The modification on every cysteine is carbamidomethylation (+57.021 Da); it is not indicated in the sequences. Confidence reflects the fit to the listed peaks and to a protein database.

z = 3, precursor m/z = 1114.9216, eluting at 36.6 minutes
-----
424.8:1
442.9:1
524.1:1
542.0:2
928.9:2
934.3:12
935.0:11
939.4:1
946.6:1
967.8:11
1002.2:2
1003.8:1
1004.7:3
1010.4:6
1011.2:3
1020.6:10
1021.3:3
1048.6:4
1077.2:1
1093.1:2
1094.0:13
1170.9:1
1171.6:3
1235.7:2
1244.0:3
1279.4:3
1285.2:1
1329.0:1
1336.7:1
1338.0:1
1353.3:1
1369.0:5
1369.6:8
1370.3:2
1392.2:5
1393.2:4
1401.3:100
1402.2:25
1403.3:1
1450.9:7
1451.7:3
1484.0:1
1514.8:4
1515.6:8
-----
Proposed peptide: SLIEVPM[Oxidation]SESTIPHKVIGSFCGGNVMLKPAK, probable
Elemental formula: C147H244N38O44S3
Precursor mass error: +7.3 ppm
Matched intensity: 51%
Taxon: Trichococcus patagoniensis
Precursor neutral mass: 3341.743 Da
Stretches of unproven order: S1-L2, E4-V5, P6-S8, E9-I12, P13-K28, P29-K31
Fragment annotation:
1020.6	y19++
1235.7	y23++
1401.3	y26++
935.0	y26+++
1515.6	y28++
1048.6	y29+++
1514.8	b28++
1392.2	y26-H2O++

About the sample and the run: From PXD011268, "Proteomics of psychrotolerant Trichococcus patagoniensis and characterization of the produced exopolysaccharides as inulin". The biological material was derived from Trichococcus patagoniensis. Experimental condition: strain: DSM 18806T; material: cells; treatment: growth at 0 °C; extract: French press lysate, in-gel tryptic digest; fraction: gel slice d. The peptides result from digestion with trypsin. Note that the data were acquired on LTQ Orbitrap with CID fragmentation. Expect fragment mass errors of up to 0.5 m/z.